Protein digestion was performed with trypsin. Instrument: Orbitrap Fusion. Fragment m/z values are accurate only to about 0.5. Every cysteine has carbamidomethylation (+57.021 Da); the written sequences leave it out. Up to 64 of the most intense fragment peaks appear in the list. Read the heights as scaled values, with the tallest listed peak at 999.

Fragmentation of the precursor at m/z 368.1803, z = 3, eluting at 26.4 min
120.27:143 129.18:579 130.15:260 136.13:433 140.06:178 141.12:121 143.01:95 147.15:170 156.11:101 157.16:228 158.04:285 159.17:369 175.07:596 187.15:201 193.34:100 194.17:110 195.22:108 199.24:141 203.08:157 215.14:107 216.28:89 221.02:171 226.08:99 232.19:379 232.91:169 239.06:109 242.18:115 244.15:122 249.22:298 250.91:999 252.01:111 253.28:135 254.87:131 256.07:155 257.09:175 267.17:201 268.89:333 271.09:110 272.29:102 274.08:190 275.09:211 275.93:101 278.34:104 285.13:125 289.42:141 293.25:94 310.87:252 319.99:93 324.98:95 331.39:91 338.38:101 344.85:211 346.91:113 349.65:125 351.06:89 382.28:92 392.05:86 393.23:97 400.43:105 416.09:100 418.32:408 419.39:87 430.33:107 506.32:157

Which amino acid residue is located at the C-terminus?
Arginine, i.e. R.

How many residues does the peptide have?
Residues: 10.

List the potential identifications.
EHFDGVSVGR
Assignment confidence: 0.99

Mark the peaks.
120.27 is immonium F | 175.07 is y(1) | 232.19 is y(2) | 267.17 is b(2) | 331.39 is y(3) | 418.32 is y(4) | 419.39 is y(4) iso1

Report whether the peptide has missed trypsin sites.
No, none.